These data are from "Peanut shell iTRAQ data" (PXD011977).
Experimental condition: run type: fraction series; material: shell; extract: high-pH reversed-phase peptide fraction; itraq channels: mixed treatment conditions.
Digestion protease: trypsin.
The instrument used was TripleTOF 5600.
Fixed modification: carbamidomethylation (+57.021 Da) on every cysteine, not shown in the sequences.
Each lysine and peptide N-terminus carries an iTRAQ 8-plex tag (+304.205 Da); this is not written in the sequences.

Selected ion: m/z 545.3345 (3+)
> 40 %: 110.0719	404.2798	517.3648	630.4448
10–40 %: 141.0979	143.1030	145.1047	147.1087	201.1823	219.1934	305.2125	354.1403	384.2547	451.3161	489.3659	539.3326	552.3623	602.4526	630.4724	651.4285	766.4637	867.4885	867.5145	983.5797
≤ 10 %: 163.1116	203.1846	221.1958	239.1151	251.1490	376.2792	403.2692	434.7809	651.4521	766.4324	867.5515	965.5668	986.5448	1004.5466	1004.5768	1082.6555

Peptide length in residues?
Peptide length = 9 residues.

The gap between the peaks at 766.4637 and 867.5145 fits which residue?
Observed 101.0508, residue mass 101.0477, matched to threonine (T).

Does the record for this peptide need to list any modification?
No modifications to list.

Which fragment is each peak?
110.07 (imm(H)), 239.12 (internal-HT), 251.15 (internal-IH), 305.21 (whole tag), 354.14 (internal-HTD), 376.28 (a1), 384.25 (b4++), 404.28 (b1), 434.78 (b5++), 451.32 (y1), 489.37 (a2), 517.36 (b2), 539.33 (p-H2O+++), 552.36 (y2), 602.45 (a3), 630.44 (b3), 651.43 (y3), 766.46 (y4), 867.51 (y5), 965.57 (b6-H2O), 983.58 (b6), 986.54 (y6-H2O), 1004.58 (y6), 1082.66 (b7)

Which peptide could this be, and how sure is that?
VLIHTDVTK
Reliability: 99%
Runners-up: none

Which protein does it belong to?
Guanosine nucleotide diphosphate dissociation inhibitor (Ahy_B03g063342, A0A444ZX33), residues 88 to 96 (other genes whose proteins hold it: 3).

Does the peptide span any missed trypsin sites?
There are none.

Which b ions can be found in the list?
b1, b2, b3, b4, b5, b6 and b7.

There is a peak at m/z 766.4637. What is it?
m/z 766.4637 represents y4, namely the last 4 residues (DVTK), charge 1+.